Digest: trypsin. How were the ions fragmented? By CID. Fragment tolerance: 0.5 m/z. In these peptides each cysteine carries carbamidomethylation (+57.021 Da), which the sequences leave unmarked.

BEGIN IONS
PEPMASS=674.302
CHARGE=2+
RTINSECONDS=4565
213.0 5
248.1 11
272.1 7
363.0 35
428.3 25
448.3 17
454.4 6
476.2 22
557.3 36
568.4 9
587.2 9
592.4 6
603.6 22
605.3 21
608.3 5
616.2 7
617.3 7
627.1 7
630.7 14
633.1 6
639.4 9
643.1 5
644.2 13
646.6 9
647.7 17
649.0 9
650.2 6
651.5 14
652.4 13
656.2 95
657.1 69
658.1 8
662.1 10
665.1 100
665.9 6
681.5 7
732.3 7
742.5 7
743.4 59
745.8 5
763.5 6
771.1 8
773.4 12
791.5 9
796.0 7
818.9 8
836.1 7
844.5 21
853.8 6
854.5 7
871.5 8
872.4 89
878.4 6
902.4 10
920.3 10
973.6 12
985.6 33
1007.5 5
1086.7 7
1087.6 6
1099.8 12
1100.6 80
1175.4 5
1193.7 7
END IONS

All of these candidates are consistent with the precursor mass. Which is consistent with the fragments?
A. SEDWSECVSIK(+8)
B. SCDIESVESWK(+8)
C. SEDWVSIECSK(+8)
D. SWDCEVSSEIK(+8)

Final answer: B, SCDIESVESWK(+8). Matched fragment ions of the b and y series: 5 for A, 16 for B, 4 for C and 2 for D.

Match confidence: almost certain, 99%
Peak identities: [(428.3, "y3"), (557.3, "y4"), (656.2, "y5"), (743.4, "y6"), (872.4, "y7"), (985.6, "y8"), (1100.6, "y9"), (248.1, "b2"), (363.0, "b3"), (476.2, "b4"), (605.3, "b5"), (920.3, "b8"), (1007.5, "b9"), (639.4, "y5-NH3"), (854.5, "y7-H2O"), (587.2, "b5-H2O"), (773.4, "b7-H2O"), (902.4, "b8-H2O"), (1175.4, "b10-H2O"), (448.3, "a4"), (665.1, "precursor-H2O^2")]